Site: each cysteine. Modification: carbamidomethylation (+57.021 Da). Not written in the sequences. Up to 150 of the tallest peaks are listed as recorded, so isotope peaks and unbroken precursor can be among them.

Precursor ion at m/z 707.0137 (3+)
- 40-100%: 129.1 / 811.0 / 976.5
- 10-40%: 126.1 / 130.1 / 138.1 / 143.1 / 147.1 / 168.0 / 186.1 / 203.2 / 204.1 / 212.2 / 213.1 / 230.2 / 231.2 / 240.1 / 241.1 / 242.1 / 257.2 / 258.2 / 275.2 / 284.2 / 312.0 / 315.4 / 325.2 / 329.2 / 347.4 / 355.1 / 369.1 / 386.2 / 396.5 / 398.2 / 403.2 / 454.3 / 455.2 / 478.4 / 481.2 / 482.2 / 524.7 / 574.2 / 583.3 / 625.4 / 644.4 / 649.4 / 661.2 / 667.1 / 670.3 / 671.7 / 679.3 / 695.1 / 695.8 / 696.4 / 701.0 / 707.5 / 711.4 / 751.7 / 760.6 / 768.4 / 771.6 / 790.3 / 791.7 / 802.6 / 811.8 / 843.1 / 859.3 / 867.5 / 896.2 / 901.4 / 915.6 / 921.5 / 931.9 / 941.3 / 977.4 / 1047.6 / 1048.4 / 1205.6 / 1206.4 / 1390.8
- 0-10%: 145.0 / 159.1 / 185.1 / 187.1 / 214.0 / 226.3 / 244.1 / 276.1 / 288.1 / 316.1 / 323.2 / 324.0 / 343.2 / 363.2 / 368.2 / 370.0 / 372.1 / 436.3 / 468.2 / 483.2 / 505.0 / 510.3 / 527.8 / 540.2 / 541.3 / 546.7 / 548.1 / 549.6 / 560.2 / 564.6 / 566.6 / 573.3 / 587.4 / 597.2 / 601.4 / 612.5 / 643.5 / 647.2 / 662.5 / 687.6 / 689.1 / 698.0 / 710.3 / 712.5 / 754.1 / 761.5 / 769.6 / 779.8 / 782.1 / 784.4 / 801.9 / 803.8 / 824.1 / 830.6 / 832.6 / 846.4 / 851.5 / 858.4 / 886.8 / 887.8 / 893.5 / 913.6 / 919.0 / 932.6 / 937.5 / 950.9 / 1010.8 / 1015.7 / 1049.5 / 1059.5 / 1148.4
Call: QEAGITEGQGTAGEEEEKKK
Match confidence: confident, 99%
Competing matches: none close
Formula: C86H143N25O37
Error: +5.5 ppm
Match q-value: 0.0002
Observed mass: 2118.019 Da
Residues whose order the peaks leave open: Q1-A3, G8-Q9, G10-T11, G13-E17
Ion assignments:
147.1  y1+
275.2  y2+
403.2  y3+
976.5  y8+
1047.6  y9+
1205.6  y11+
695.8  y13++
760.6  y14++
811.0  y15++
867.5  y16++
896.2  y17++
329.2  b3+
386.2  b4+
129.1  y1-H2O+
257.2  y2-H2O+
801.9  y15-H2O++
240.1  b2-H2O+
368.2  b4-H2O+
369.1  b4-NH3+
481.2  b5-H2O+
583.3  b6-NH3+
258.2  b2+ or y2-NH3+
370.0  b4-NH3+ iso1
977.4  y8+ iso1
1048.4  y9+ iso1
1206.4  y11+ iso1

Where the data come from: In terms of species, the sample is from Sus scrofa domesticus. Extracellular vesicles isolated from seminal plasma by differential ultracentrifugation and 0.22 µm filtration; lysed in 8 M urea, reduced, alkylated, trypsin-digested by FASP; C18 nano-LC with 12-step separation on Orbitrap Fusion, data-dependent MS/MS. The sample: strain: Yorkshire; material: seminal plasma extracellular vesicles; extract: ultracentrifugation-isolated vesicles, urea lysis, FASP trypsin digest. The digesting enzyme was trypsin. Mass spectrometer Orbitrap Fusion, fragmentation HCD. MS2 resolution: low (0.5 m/z tolerance).